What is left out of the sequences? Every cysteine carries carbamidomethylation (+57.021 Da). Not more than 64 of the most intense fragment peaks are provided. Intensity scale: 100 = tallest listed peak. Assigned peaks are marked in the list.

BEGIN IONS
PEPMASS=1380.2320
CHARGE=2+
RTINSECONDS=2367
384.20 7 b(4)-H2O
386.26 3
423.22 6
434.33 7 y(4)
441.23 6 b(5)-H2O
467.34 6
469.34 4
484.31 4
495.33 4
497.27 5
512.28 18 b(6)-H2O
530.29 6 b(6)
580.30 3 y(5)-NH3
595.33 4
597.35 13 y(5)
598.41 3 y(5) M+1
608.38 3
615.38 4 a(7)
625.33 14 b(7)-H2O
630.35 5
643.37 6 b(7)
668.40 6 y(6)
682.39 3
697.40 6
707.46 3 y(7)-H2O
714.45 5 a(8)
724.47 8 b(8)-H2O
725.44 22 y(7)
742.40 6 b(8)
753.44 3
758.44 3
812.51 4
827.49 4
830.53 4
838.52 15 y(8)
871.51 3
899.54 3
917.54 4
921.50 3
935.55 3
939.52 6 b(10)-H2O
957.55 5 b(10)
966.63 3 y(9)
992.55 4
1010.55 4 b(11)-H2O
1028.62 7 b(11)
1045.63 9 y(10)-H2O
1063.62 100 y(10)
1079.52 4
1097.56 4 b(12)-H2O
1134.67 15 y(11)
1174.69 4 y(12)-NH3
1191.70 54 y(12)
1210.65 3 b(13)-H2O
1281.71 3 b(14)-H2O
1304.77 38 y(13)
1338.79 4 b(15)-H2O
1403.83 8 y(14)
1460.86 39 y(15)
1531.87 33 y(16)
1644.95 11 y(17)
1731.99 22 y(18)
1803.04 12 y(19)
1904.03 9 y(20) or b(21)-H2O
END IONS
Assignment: EQGSGAIVNTASLAGVIGAPQLGAYSLSK
Reliability: 99%
Molecular formula: C120H199N33O41
Explained intensity: 85%
Bond coverage: 19 of 28
Stretches of unproven order: E1-A6, N9-T10, S26-K29

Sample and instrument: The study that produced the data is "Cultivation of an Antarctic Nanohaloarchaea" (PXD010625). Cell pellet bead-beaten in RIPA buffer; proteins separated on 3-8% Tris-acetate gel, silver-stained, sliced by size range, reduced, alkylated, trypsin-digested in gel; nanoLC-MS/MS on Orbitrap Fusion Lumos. Sample details: run type: fraction series; organism: Candidatus Nanohaloarchaeum antarcticus with Halorubrum lacusprofundi (enrichment co-culture); material: cells (whole cell protein extract); extract: SDS-PAGE gel slice, in-gel trypsin digest; fraction: gel slice below 52 kDa. The enzyme used for digestion was trypsin. MS instrument: Orbitrap Fusion Lumos. Expect fragment mass errors of up to 0.5 m/z.